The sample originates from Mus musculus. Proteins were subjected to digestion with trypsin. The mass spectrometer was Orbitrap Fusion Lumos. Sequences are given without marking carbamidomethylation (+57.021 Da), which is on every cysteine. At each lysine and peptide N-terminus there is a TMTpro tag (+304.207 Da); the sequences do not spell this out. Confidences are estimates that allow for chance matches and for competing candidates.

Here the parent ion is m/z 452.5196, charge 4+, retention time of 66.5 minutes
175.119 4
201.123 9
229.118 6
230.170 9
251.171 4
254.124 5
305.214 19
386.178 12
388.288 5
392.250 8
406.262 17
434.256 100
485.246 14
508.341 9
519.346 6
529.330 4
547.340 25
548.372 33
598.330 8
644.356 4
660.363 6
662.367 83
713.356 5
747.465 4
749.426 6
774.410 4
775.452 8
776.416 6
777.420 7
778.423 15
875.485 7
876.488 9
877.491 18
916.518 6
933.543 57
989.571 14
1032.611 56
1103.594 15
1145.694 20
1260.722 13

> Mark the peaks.
548.372  y(2) +PK
933.543  y(5) +NRD
1032.611  y(6) +V
1145.694  y(7) +L
1260.722  y(8) +D
434.256  b(1) +E
547.340  b(2) +I
662.367  b(3) +D
775.452  b(4) +L
916.518  y(5)-NH3
529.330  b(2)-H2O
644.356  b(3)-H2O
406.262  a(1)
519.346  a(2)
201.123  int ID-CO
229.118  int ID
386.178  int NRD
485.246  int VNRD
305.214  whole tag

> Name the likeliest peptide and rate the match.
{"EIDLVNRDPK": "99%"}

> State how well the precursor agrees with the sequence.
Since the calculated m/z is 452.5197, the error works out to -0.2 ppm.

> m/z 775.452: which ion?
The peak at m/z 775.452 is the ion b(4), which here means the first 4 residues (EIDL), charge 1+.

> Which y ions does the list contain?
y2, y5, y6, y7 and y8.

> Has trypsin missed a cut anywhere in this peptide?
n = 1; after R7.